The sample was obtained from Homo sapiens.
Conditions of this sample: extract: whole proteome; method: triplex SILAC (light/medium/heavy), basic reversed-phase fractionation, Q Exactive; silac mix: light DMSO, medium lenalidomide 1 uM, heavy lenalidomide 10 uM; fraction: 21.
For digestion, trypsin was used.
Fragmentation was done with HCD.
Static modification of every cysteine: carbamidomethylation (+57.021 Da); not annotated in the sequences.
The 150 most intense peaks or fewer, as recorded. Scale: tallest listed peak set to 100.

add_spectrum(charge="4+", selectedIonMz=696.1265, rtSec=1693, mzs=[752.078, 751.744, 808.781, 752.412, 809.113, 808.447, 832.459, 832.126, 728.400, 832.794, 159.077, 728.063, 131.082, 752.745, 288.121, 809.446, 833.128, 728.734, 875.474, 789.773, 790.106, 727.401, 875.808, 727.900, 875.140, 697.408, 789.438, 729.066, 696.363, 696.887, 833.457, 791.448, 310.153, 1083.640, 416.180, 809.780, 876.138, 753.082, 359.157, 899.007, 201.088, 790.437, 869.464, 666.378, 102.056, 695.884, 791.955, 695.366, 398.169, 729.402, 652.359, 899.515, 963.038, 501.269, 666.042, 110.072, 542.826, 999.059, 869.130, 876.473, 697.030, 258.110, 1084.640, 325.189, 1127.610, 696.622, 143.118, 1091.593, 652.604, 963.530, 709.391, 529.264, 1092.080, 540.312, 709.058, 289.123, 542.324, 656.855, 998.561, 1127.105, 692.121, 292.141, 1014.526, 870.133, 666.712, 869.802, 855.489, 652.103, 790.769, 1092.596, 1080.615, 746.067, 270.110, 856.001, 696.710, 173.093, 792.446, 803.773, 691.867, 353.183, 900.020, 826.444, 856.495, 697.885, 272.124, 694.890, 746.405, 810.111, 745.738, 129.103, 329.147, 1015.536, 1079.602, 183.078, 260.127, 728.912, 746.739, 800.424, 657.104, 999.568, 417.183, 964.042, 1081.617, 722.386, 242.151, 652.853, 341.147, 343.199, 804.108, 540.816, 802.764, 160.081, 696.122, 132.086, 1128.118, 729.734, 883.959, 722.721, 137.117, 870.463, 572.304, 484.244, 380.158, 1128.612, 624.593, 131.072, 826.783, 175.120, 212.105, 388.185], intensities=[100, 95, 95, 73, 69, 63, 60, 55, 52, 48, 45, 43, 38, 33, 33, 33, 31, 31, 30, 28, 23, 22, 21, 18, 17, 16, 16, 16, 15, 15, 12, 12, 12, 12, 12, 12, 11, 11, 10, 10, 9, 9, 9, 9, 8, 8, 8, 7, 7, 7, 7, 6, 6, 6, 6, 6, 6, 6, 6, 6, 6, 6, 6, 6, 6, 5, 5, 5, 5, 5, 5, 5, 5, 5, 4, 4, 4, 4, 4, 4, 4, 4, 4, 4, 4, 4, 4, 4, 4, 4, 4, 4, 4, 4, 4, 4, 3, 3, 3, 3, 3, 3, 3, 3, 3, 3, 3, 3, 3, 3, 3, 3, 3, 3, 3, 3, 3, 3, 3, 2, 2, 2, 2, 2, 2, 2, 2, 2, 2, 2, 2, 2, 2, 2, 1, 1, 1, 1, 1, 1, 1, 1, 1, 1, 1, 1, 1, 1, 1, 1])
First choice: SAEAGIAGEAQSKKPVSRPATAAAAAAGSR - 99%
PTMs: none | Theoretical neutral mass: 2780.4529 Da | Cleavages seen: 14 of 29 | Order taken from the database: S1-A2, P15-S29
Ion assignments: [(752.08, "y24^3 iso1"), (751.74, "y24^3"), (808.78, "y26^3 iso1"), (752.41, "y24^3 iso2"), (809.11, "y26^3 iso2"), (808.45, "y26^3"), (832.46, "y27^3 iso1"), (832.13, "y27^3"), (728.40, "y23^3 iso1"), (832.79, "y27^3 iso2"), (159.08, "b2"), (728.06, "y23^3"), (131.08, "a2"), (752.75, "y24^3 iso3"), (288.12, "b3"), (809.45, "y26^3 iso3"), (833.13, "y27^3 iso3"), (728.73, "y23^3 iso2"), (875.47, "y28^3 iso1"), (789.77, "y25^3 iso1"), (790.11, "y25^3 iso2"), (727.40, "y16^2"), (875.81, "y28^3 iso2"), (727.90, "y16^2 iso1"), (875.14, "y28^3"), (789.44, "y25^3"), (729.07, "y23^3 iso3"), (791.45, "y17^2"), (416.18, "b5"), (876.14, "y28^3 iso3"), (359.16, "b4"), (899.01, "y19^2"), (201.09, "int(AE)"), (790.44, "y25^3 iso3"), (666.38, "y21^3 iso1"), (102.06, "Imm-E"), (791.96, "y17^2 iso1"), (398.17, "b5-H2O"), (899.52, "y19^2 iso1"), (963.04, "y20^2"), (501.27, "a6"), (666.04, "y21^3"), (999.06, "y21^2 iso1"), (258.11, "int(EAG)"), (1127.61, "y24^2 iso1"), (1091.59, "y23^2"), (709.39, "y22^3 iso1"), (529.26, "b6"), (709.06, "y22^3"), (289.12, "b3 iso1"), (998.56, "y21^2"), (1127.11, "y24^2"), (692.12, "p-NH3^4 iso1"), (666.71, "y21^3 iso2"), (855.49, "y18^2"), (270.11, "b3-H2O"), (173.09, "int(AT)"), (691.87, "p-NH3^4"), (900.02, "y19^2 iso2"), (272.12, "int(AEA)"), (329.15, "int(EAQ)"), (183.08, "int(AE-H2O)"), (260.13, "a3"), (999.57, "y21^2 iso2"), (417.18, "b5 iso1"), (242.15, "int(AGI)"), (341.15, "b4-H2O"), (160.08, "b2 iso1"), (696.12, "p^4"), (132.09, "a2 iso1"), (1128.12, "y24^2 iso2"), (1128.61, "y24^2 iso3"), (175.12, "y1"), (388.19, "a5")]